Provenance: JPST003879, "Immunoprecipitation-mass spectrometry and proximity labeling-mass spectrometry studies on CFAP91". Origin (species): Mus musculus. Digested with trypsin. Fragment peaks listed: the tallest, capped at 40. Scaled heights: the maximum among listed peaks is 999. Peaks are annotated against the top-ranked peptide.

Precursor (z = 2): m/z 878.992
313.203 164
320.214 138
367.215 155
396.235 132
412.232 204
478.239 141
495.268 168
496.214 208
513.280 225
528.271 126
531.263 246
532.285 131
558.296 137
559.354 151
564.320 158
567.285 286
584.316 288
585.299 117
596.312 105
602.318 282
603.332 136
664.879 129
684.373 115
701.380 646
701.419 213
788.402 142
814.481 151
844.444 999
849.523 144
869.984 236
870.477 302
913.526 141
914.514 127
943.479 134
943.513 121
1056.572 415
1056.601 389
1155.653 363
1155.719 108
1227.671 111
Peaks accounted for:
* 844.444 = y7
* 943.513 = y8 +V
* 1056.601 = y9 +I
* 1155.653 = y10 +V
* 602.318 = b6
* 701.380 = b7 +V
* 814.481 = b8 +I
* 913.526 = b9 +V
* 869.984 = parent-H2O(2+)
* 870.477 = parent-NH3(2+)
First choice: [Carbamidomethyl]-LGTTTAVIVGHYQLAR
Chance of being right: 0.25
Precursor neutral mass: 1755.969 Da